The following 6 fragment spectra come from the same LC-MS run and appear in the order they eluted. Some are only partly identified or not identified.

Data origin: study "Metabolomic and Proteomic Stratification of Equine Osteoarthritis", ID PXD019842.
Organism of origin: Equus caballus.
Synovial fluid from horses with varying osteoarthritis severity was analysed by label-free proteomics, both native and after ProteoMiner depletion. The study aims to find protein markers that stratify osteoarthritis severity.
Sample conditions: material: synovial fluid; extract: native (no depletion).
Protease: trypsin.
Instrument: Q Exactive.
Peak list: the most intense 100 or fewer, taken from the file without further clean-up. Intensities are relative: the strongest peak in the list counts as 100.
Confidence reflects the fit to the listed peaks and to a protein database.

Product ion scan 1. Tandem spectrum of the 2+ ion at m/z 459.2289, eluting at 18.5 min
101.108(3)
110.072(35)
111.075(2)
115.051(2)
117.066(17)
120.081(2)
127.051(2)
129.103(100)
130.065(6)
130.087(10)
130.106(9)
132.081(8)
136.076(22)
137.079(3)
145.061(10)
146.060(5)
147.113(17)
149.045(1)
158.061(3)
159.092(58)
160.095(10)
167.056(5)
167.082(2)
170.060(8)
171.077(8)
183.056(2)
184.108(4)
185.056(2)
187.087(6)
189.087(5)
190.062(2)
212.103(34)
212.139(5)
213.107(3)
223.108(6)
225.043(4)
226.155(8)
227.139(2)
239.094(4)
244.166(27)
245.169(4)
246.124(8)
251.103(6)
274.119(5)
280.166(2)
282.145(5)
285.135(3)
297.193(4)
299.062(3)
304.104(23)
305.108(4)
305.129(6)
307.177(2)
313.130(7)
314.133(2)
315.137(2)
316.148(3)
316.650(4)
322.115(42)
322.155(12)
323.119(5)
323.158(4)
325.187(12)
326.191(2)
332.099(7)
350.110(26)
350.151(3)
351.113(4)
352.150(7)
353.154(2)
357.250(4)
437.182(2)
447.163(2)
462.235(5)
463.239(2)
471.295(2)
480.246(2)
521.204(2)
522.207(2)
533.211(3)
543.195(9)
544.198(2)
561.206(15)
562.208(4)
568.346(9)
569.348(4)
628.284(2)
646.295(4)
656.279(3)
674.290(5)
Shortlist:
  D(-18.01)DHPNLPK	45%
  DD(-18.01)HPNLPK	45%
Fragment assignments, taking the likeliest candidate:
- immonium K, 101.108
- immonium H, 110.072
- immonium H isotope, 111.075
- y1-H2O, 129.103
- y1-NH3, 130.087
- y1-H2O isotope, 130.106
- y1, 147.113
- a2, 185.056
- y2-H2O, 226.155
- y2-NH3, 227.139
- y2, 244.166
- y2 isotope, 245.169
- a3, 322.115
- a3 isotope, 323.119
- int(PNL), 325.187
- int(PNL) isotope, 326.191
- b3-H2O, 332.099
- b3, 350.110
- b3 isotope, 351.113
- y3, 357.250
- b4, 447.163
- y4, 471.295
- a5, 533.211
- b5-H2O, 543.195
- b5-H2O isotope, 544.198
- b5, 561.206
- b5 isotope, 562.208
- y5, 568.346
- y5 isotope, 569.348
- a6, 646.295
- b6-H2O, 656.279
- b6, 674.290

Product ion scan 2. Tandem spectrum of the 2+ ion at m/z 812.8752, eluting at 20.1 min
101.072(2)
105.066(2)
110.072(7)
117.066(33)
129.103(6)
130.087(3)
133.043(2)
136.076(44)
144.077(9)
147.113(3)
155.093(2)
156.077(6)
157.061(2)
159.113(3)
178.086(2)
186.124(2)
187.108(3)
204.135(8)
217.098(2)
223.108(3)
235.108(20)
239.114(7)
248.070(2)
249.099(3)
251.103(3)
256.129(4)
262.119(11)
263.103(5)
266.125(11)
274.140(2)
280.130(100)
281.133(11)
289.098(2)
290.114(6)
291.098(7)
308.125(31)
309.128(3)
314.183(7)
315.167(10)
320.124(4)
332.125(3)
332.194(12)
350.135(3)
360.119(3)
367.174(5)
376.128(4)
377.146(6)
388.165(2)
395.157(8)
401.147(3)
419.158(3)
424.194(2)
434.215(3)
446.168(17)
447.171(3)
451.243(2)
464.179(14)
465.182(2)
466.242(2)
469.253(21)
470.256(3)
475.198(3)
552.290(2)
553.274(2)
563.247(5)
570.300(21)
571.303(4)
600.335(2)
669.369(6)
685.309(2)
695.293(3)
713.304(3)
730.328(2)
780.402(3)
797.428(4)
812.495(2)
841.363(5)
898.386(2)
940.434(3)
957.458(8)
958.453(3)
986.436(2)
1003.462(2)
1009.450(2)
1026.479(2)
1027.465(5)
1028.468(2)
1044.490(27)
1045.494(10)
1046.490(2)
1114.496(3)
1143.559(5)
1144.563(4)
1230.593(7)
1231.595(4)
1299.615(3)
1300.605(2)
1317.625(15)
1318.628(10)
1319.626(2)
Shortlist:
  (+57.02)-SYSSVSC(+57.02)QVTHQGK	80%
Fragment assignments:
- immonium Q, 101.072
- immonium H, 110.072
- a1, 117.066
- y1-H2O, 129.103
- y1-NH3, 130.087
- immonium C(cam), 133.043
- immonium Y, 136.076
- y1, 147.113
- y2-H2O, 186.124
- y2-NH3, 187.108
- y2, 204.135
- int(YS-CO), 223.108
- int(TH), 239.114
- int(SC(+57.02)), 248.070
- int(YS), 251.103
- int(SSV-H2O), 256.129
- int(HQ), 266.125
- int(SSV), 274.140
- a2, 280.130
- a2 isotope, 281.133
- int(C(+57.02)Q), 289.098
- b2-H2O, 290.114
- b2, 308.125
- b2 isotope, 309.128
- y3-H2O, 314.183
- y3-NH3, 315.167
- y3, 332.194
- int(THQ), 367.174
- int(SC(+57.02)Q), 376.128
- b3-H2O, 377.146
- int(C(+57.02)QV), 388.165
- b3, 395.157
- int(THQG), 424.194
- y4-H2O, 451.243
- b4-H2O, 464.179
- b4-H2O isotope, 465.182
- int(QVTH), 466.242
- y4, 469.253
- y4 isotope, 470.256
- int(VSC(+57.02)Q), 475.198
- y5-H2O, 552.290
- y5-NH3, 553.274
- b5-H2O, 563.247
- y5, 570.300
- y5 isotope, 571.303
- y6, 669.369
- y7-NH3, 780.402
- y7, 797.428
- y8-NH3, 940.434
- y8, 957.458
- y8 isotope, 958.453
- y9-H2O, 1026.479
- y9-NH3, 1027.465
- y9-NH3 isotope, 1028.468
- y9, 1044.490
- y9 isotope, 1045.494
- y9 2nd isotope, 1046.490
- y10, 1143.559
- y10 isotope, 1144.563
- y11, 1230.593
- y11 isotope, 1231.595
- y12-H2O, 1299.615
- y12, 1317.625
- y12 isotope, 1318.628
- y12 2nd isotope, 1319.626

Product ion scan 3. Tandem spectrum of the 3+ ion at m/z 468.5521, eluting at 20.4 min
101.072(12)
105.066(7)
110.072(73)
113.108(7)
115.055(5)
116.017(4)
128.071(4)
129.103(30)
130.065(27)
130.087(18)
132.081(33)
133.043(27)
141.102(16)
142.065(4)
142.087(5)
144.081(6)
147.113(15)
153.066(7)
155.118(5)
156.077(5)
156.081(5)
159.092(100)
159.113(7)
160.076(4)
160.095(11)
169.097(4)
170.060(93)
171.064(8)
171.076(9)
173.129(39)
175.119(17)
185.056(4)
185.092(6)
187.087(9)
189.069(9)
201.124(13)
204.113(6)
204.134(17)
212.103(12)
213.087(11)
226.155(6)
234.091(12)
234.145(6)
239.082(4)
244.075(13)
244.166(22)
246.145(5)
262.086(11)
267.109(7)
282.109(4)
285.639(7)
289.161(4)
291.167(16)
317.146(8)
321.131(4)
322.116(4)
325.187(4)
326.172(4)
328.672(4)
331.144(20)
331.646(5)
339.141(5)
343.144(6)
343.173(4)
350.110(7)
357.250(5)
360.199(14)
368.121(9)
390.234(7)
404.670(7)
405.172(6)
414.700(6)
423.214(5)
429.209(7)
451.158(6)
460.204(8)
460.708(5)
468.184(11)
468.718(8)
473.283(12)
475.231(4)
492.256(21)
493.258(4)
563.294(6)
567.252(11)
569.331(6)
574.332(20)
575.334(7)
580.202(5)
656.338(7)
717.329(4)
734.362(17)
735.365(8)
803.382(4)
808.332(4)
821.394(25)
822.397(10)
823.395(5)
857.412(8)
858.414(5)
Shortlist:
  WC(+57.02)TVSNHE(+57.02)VSK	30%
  WC(+57.02)TVSNH(+57.02)EVSK	5%
Fragment assignments, taking the likeliest candidate:
- immonium H, 110.072
- y1-H2O, 129.103
- y1-NH3, 130.087
- immonium C(cam), 133.043
- y1, 147.113
- immonium W, 159.092
- immonium W isotope, 160.095
- y2, 234.145
- int(SNH-H2O), 321.131
- y5^2+, 328.672
- int(SNH), 339.141
- y7^2+, 429.209
- y5, 656.338
- y7, 857.412
- y7 isotope, 858.414

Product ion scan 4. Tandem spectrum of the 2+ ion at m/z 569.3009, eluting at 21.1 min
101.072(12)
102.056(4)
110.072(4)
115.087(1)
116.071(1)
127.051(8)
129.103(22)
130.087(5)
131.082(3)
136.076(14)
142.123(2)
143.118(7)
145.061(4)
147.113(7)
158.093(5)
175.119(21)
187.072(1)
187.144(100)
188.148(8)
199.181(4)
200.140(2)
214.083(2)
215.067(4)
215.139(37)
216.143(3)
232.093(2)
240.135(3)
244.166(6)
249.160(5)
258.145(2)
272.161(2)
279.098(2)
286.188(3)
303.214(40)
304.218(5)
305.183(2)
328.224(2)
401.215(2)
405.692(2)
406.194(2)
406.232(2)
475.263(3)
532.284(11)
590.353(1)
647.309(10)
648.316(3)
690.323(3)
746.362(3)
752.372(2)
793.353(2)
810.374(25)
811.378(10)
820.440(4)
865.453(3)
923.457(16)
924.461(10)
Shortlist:
  TLIYGDD(+57.02)KR	55%
  TLIYGD(+57.02)DKR	20%
Fragment assignments, taking the likeliest candidate:
- immonium Y, 136.076
- y1-NH3, 158.093
- y1, 175.119
- a2, 187.144
- a2 isotope, 188.148
- b2, 215.139
- b2 isotope, 216.143
- y2-NH3, 286.188
- y2, 303.214
- y2 isotope, 304.218
- b3, 328.224
- y6^2+, 405.692
- y6^2+ isotope, 406.194
- y3, 475.263
- y5, 647.309
- y5 isotope, 648.316
- y6-NH3, 793.353
- y6, 810.374
- y6 isotope, 811.378
- y7, 923.457
- y7 isotope, 924.461

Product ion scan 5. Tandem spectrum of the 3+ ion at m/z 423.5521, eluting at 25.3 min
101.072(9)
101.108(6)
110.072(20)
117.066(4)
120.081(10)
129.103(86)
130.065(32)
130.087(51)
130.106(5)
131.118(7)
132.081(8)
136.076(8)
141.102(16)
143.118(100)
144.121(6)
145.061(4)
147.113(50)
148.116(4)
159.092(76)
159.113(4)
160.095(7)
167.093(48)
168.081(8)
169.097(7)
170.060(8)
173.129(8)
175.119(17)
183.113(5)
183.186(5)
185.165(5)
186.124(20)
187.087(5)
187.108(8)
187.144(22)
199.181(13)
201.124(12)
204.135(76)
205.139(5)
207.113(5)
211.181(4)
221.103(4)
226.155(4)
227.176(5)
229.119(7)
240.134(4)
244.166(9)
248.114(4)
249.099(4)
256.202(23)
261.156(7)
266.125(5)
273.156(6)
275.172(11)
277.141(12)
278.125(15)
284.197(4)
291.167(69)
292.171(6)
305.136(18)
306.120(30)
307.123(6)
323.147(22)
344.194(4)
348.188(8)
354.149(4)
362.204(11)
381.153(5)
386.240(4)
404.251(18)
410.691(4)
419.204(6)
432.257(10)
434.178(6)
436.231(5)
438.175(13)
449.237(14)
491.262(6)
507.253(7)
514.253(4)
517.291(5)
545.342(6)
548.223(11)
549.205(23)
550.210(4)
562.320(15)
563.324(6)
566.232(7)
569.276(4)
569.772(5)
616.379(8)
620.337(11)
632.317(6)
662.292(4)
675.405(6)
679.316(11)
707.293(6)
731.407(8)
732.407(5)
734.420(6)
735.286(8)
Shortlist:
  IQH(+57.02)QDWLSGK	60%
  (+57.02)-IQHQDWLSGK	30%
Fragment assignments, taking the likeliest candidate:
- immonium Q, 101.072
- immonium K, 101.108
- immonium H, 110.072
- y1-H2O, 129.103
- y1-NH3, 130.087
- y1-H2O isotope, 130.106
- y1, 147.113
- y1 isotope, 148.116
- immonium W, 159.092
- immonium W isotope, 160.095
- y2-H2O, 186.124
- y2-NH3, 187.108
- y2, 204.135
- y2 isotope, 205.139
- y3-H2O, 273.156
- y3, 291.167
- y3 isotope, 292.171
- y4-H2O, 386.240
- y4, 404.251
- b3-NH3, 419.204
- b3, 436.231
- int(H(+57.02)QD), 438.175
- y8^2+, 514.253
- int(QH(+57.02)QD), 566.232
- y9-H2O^2+, 569.276
- y9-NH3^2+, 569.772
- b5-NH3, 662.292
- b5, 679.316

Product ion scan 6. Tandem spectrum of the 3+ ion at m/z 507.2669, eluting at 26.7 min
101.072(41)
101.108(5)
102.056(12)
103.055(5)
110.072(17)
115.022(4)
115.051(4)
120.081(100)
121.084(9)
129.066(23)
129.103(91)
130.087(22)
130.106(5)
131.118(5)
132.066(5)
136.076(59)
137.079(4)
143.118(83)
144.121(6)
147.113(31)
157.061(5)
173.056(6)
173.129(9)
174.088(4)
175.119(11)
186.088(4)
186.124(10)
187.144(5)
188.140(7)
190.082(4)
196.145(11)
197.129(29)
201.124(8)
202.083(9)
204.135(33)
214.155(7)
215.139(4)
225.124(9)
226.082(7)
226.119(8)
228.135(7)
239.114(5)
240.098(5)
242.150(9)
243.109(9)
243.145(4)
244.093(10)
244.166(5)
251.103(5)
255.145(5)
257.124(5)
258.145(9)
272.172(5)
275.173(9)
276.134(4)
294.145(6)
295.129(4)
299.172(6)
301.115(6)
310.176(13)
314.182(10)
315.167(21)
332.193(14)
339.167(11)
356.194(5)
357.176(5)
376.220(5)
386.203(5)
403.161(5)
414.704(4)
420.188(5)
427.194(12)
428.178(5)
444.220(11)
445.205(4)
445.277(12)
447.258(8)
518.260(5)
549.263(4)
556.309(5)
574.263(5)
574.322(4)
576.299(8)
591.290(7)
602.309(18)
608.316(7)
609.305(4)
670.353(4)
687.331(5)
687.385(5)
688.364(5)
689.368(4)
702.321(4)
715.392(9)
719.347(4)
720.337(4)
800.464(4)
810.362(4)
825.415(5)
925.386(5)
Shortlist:
  KNSNFQLNQ(+0.98)LQGK	40%
  KNSNFQ(+0.98)LNQLQGK	25%
  KNSNFQLN(+0.98)QLQGK	25%
  KNSN(+0.98)FQLNQLQGK	5%
Fragment assignments, taking the likeliest candidate:
- immonium Q, 101.072
- a1, 101.108
- immonium F, 120.081
- immonium F isotope, 121.084
- y1-H2O, 129.103
- y1-NH3, 130.087
- y1-H2O isotope, 130.106
- y1, 147.113
- y2-H2O, 186.124
- y2, 204.135
- b2-NH3, 226.119
- b2, 243.145
- int(LQG), 299.172
- y3-H2O, 314.182
- y3-NH3, 315.167
- y3, 332.193
- int(QLN), 356.194
- int(LNQ(+0.98)), 357.176
- b4-NH3, 427.194
- b4, 444.220
- y4, 445.277
- b5-NH3, 574.263
- y5, 574.322
- b5, 591.290
- y6, 688.364
- y6 isotope, 689.368
- b6-NH3, 702.321
- b6, 719.347